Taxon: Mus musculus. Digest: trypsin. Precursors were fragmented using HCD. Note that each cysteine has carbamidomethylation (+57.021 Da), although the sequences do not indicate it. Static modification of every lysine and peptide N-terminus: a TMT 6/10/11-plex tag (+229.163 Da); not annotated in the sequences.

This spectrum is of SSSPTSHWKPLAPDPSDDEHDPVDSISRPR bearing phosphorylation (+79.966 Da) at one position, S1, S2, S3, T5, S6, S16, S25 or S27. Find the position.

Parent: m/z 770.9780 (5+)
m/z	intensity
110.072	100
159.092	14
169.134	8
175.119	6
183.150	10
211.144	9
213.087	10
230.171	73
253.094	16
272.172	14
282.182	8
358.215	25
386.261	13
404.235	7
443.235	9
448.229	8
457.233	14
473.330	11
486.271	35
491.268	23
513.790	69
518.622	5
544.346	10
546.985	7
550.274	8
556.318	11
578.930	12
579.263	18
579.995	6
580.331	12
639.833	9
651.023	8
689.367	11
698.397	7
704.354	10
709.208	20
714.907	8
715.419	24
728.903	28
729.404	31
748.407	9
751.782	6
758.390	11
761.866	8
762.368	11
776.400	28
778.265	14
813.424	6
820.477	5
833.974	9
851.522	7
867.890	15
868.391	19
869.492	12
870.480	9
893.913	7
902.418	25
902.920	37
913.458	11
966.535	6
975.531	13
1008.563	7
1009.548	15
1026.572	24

The site turns out to be S16: SSSPTSHWKPLAPDPS[Phospho]DDEHDPVDSISRPR. It is S16, and not S25, that fits y6++ at 358.215, y9++ at 513.790 and y9 at 1026.572. Fits S16, not S6: b9+++ at 486.271, b9++ at 728.903 and b6 at 776.400. ion(s): b9+++ at 486.271, b9++ at 728.903 and b6 at 776.400 | fits: S16 | does not fit: T5.

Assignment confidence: 99%
Labelled peaks: 110.072 -> imm(H), 230.171 -> intact tag, 513.790 -> y9++, 902.920 -> y16-H3PO4++ 13C, 486.271 -> b9+++, 729.404 -> b9++ 13C, 728.903 -> b9++, 776.400 -> b6, 902.418 -> y16-H3PO4++, 358.215 -> y6++, 1026.572 -> y9, 715.419 -> y6, 491.268 -> b3, 253.094 -> internal HD, 1009.548 -> y9-NH3, 159.092 -> imm(W), 457.233 -> b7++, 272.172 -> y2, 975.531 -> b14++, 869.492 -> b12++, 580.331 -> b12+++ 13C, 556.318 -> b11+++, 689.367 -> b5, 762.368 -> y13++ 13C, 913.458 -> b7, 758.390 -> b6-H2O, 213.087 -> internal PD, 544.346 -> internal WK, 183.150 -> internal PL-CO, 704.354 -> y12++, 833.974 -> b11++, 639.833 -> y11++, 211.144 -> internal PL, 748.407 -> a6, 448.229 -> b7-H2O++, 550.274 -> b8++, 761.866 -> y13++, 282.182 -> internal PLA, 698.397 -> y6-NH3, 1008.563 -> y9-H2O, 404.235 -> b2, 579.995 -> b12+++, 966.535 -> internal PTSHWK, 813.424 -> y7-NH3, 175.119 -> y1, 518.622 -> b10+++